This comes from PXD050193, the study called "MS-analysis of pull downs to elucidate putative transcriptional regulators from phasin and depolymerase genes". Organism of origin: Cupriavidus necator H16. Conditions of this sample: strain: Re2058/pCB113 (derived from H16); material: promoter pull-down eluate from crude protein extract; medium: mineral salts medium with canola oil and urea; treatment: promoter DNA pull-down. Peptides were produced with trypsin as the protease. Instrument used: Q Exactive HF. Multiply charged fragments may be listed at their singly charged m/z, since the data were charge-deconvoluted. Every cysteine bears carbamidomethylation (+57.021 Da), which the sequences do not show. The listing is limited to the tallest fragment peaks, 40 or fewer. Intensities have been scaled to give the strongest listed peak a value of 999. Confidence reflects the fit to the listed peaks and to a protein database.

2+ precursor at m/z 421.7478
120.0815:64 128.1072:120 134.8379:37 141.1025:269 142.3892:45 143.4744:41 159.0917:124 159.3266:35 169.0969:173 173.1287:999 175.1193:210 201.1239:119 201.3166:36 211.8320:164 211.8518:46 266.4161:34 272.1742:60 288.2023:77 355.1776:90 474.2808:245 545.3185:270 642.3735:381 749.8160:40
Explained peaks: int PA-CO (141.1025), imm W (159.0917), int PA (169.0969), a2 (173.1287), y1 (175.1193), b2 (201.1239), y2 (288.2023), int PAW (355.1776), y3 (474.2808), y4 (545.3185), y5 (642.3735)
Call: SIPAWIR
Confidence: confident
Modified residues: none
Bonds covered: 5 of 6
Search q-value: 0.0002
Source protein: Putative component of transporter, tripartite tricarboxylate transport (TTT) family (H16_A3720, Q0K5E5)
Neutral mass: 841.481 Da